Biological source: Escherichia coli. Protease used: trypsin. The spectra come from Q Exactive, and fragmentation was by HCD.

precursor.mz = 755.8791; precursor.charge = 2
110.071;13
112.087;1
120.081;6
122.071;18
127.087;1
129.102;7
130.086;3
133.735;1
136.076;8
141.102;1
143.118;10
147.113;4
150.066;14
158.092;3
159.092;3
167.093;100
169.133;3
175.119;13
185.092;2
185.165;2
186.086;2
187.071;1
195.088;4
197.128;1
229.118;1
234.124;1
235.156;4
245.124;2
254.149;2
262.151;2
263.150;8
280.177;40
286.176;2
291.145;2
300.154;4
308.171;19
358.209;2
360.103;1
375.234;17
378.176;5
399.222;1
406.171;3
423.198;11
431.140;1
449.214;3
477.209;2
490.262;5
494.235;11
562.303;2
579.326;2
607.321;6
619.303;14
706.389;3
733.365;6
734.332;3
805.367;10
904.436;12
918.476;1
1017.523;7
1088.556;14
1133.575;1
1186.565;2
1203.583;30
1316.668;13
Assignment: [+57.0215]-HLDALVADEDLSR (65%) or H[+57.0215]LDALVADEDLSR (20%)
Localization is not certain.
From protein: ATP-dependent protease ATPase subunit HslU (hslU, P0A6H6); Protein positions: 428-440; Organism: Escherichia coli; Neutral mass: 1509.744 Da
Peak labels under the best match: a1 (167.093), a2 (280.177), y11 (1203.583), b2 (308.171), y3 (375.234), y5 (619.303), y10 (1088.556), y12 (1316.668), imm(H) (110.071), y1 (175.119), y8 (904.436), b4 (494.235), b3 (423.198), y7 (805.367), y9 (1017.523), b5 (607.321), y4 (490.262), b1 (195.088), int. LDA (300.154), y6 (734.332), y1-NH3 (158.092), b6 (706.389), y2-NH3 (245.124), y2 (262.151), y11-NH3 (1186.565), a5 (579.326), y3-NH3 (358.209), imm(R-NH3) (112.087), int. DALV (399.222), int. LD (229.118), int. DED (360.103), int. DA (187.071), int. ADED (431.140)